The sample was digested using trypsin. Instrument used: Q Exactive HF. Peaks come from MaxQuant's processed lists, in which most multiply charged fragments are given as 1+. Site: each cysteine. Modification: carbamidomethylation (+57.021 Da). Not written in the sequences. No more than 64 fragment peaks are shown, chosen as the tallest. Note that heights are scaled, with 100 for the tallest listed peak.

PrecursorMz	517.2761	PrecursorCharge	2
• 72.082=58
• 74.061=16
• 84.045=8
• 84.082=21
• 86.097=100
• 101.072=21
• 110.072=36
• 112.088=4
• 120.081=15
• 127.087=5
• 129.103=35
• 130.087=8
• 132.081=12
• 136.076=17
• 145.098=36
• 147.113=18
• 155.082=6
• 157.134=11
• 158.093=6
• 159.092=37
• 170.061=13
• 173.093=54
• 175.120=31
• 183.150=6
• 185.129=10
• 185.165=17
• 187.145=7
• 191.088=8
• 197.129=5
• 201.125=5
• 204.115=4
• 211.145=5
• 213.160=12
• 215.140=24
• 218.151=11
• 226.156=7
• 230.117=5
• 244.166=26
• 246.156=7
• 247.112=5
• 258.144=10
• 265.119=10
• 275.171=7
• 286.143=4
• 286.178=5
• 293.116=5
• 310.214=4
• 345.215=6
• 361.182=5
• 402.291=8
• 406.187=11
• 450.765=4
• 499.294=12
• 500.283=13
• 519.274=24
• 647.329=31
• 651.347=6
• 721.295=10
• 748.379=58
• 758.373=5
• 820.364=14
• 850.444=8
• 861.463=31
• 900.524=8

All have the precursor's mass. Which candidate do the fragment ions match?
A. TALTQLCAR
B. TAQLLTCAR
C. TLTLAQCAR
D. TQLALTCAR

A, TALTQLCAR. In terms of matched b and y ions, the counts are 9 for A, 5 for B, 4 for C and 4 for D.

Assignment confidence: 0.99
Annotated peaks: 86.097 imm(L/I), 748.379 y6, 173.093 b2, 145.098 a2, 175.120 y1, 647.329 y5, 861.463 y7, 215.140 internal LT, 519.274 y4, 101.072 imm(Q), 74.061 a1, 406.187 y3, 157.134 internal AL-CO, 185.129 internal AL, 84.045 imm(Q-NH3), 187.145 internal LT-CO, 246.156 y2, 158.093 y1-NH3, 155.082 b2-H2O, 197.129 internal LT-H2O, 286.178 b3, 112.088 imm(R-NH3)